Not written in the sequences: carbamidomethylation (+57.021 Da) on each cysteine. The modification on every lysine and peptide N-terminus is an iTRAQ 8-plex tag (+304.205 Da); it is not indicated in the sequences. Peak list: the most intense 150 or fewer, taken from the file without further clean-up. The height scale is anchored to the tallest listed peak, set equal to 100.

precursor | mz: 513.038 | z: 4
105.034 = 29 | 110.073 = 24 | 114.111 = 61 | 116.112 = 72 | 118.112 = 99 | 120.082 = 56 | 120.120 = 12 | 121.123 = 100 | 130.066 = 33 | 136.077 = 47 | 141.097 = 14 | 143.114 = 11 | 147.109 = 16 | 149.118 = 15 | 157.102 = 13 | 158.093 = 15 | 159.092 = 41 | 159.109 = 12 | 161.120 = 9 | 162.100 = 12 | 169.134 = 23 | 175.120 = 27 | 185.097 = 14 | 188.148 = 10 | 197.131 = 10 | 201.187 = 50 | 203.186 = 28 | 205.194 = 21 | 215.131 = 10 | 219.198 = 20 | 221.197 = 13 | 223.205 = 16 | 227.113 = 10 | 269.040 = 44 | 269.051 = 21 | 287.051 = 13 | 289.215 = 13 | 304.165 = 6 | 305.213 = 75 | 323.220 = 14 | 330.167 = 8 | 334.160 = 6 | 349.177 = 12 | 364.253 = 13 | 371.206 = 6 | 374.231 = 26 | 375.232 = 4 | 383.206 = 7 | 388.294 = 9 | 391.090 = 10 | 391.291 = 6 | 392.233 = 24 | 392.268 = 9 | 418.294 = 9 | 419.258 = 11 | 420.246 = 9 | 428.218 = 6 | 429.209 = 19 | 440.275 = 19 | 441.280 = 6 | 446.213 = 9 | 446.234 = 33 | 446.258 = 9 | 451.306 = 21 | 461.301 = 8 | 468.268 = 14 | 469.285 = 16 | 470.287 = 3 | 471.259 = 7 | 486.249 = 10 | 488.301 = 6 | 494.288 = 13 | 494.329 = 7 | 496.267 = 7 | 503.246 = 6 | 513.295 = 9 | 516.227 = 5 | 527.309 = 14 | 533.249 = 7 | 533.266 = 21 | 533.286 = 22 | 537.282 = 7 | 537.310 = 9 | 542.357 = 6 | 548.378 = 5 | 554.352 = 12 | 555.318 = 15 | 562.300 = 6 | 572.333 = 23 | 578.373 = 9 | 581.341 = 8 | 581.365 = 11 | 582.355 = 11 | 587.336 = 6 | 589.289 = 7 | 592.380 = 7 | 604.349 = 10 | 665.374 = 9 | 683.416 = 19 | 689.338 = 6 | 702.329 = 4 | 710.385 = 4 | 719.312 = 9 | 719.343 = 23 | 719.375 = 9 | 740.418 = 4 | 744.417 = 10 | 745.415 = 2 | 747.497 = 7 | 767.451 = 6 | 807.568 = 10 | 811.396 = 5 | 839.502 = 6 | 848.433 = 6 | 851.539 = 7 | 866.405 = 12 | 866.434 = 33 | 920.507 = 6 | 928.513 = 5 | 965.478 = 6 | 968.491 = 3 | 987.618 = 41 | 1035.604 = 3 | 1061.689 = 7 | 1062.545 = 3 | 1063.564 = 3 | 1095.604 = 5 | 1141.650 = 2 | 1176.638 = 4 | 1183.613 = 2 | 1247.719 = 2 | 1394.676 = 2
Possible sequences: {"SYKPVFWSPSSR": "99%"}
Modifications: only the fixed ones; Formula: C82[13C]14H145N23[15N]2O24; Theoretical neutral mass: 2048.1305 Da; Bond coverage: 9 of 11; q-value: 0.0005; Protein match: isoleucine--tRNA ligase (IARS2, A0ABI7W322); Position in protein: 239-250; Taxon: Felis catus; Precursor neutral mass: 2048.123 Da
Fragment matches: 114.111 reporter ion, 116.112 reporter ion, 118.112 reporter ion, 120.120 reporter ion, 121.123 reporter ion, 136.077 imm. Y, 158.093 y1-NH3, 159.092 imm. W, 175.120 y1, 305.213 whole tag, 349.177 y3, 364.253 a1, 428.218 y4-H2O, 429.209 y4-NH3, 446.234 y4, 527.309 a2, 533.266 y5, 555.318 b2, 702.329 y6-NH3, 719.343 y6, 866.405 y7, 965.478 y8, 987.618 b3, 1062.545 y9

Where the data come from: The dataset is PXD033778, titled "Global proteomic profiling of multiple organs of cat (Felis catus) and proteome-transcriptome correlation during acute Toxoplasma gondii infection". The specimen is from Felis catus. Sample details: time: 7 days post-infection. Enzymatic digestion was performed using trypsin. The spectra were recorded on TripleTOF 5600.